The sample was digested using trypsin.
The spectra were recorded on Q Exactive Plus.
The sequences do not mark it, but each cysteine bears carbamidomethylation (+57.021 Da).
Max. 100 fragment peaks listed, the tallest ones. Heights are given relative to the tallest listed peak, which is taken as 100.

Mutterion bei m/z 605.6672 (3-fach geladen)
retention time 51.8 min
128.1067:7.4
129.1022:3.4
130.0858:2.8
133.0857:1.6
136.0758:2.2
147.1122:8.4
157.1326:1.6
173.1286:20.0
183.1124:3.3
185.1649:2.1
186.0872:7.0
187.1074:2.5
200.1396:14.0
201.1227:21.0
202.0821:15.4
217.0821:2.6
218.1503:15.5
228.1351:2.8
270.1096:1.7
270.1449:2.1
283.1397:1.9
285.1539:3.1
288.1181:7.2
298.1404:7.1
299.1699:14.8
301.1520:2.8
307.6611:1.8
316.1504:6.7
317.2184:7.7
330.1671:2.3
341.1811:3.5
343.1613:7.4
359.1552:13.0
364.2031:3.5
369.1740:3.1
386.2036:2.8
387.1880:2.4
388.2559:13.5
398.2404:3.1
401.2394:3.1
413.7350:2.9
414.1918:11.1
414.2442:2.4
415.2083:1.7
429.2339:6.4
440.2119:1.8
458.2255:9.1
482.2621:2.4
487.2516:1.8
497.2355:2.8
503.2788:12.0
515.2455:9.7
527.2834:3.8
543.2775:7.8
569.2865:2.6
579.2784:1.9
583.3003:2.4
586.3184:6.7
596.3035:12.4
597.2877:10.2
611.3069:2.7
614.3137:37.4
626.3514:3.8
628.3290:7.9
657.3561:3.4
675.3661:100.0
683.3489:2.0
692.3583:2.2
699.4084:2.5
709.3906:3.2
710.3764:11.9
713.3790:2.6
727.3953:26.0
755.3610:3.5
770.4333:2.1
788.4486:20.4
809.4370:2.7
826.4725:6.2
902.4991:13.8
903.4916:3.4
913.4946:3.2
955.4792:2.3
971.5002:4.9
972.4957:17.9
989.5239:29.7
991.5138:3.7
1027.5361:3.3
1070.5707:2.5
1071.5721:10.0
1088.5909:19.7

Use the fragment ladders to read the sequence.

Converting the precursor at m/z 605.6672 (3+) to neutral mass gives 1813.980 Da.

Start at 19.018 (water plus a proton) and follow the y series from the C-terminus:
y1 147.1122: +128.0944 = K
y2 218.1503: +71.0381 = A
y3 317.2184: +99.0681 = V
y4 388.2559: +71.0375 = A
y5 503.2788: +115.0229 = D
y7 675.3661: +172.0873 = a gap, perhaps A + T
y8 788.4486: +113.0825 = L/I
y9 902.4991: +114.0505 = N
y10 989.5239: +87.0248 = S
y11 1088.5909: +99.0670 = V
Gap from the last y ion to MH+: 726.40 = a stretch of undetermined residues

b series read N-terminus first; origin at a proton (1.007):
b2 201.1227: +200.1154 = a gap, perhaps L/I + S, or T + V
b3 316.1504: +115.0277 = D
b4 429.2339: +113.0835 = L/I
b5 543.2775: +114.0436 = N
b6 614.3137: +71.0362 = A
b7 727.3953: +113.0816 = L/I
b8 826.4725: +99.0772 = V
b9 913.4946: +87.0221 = S
b10 1027.5361: +114.0415 = N

These singly charged ions give only part of the sequence: [200.1154]DLNALVSNL[172.0873]DAVAK. Read L as L or I.

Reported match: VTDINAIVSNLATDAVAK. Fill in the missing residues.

200.1154: VT, 200.116 by calculation
172.0873: AT, 172.085 by calculation
The whole peptide comes to 1813.979 Da, against 1813.980 measured.

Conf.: 0.99
Peak assignments: 129.1022 y1-H2O; 130.0858 y1-NH3; 147.1122 y1; 173.1286 a2; 183.1124 b2-H2O; 186.0872 int(NA); 187.1074 int(VS); 200.1396 y2-H2O; 201.1227 b2; 202.0821 int(SN); 217.0821 int(TD); 218.1503 y2; 228.1351 int(IN); 270.1096 int(ATD-H2O); 283.1397 int(VSN-H2O); 288.1181 int(ATD); 298.1404 b3-H2O; 299.1699 int(INA); 301.1520 int(VSN); 316.1504 b3; 317.2184 y3; 330.1671 int(TDI); 343.1613 int(DIN); 359.1552 int(ATDA); 386.2036 int(SNLA); 387.1880 int(TDAV); 388.2559 y4; 398.2404 int(NAIV); 401.2394 a4; 429.2339 b4; 503.2788 y5; 543.2775 b5; 586.3184 y6-H2O; 596.3035 b6-H2O; 597.2877 b6-NH3; 614.3137 b6; 657.3561 y7-H2O; 675.3661 y7; 709.3906 b7-H2O; 710.3764 b7-NH3; 727.3953 b7; 770.4333 y8-H2O; 788.4486 y8; 809.4370 b8-NH3; 826.4725 b8; 902.4991 y9; 913.4946 b9; 972.4957 y10-NH3; 989.5239 y10; 1027.5361 b10; 1070.5707 y11-H2O; 1071.5721 y11-NH3; 1088.5909 y11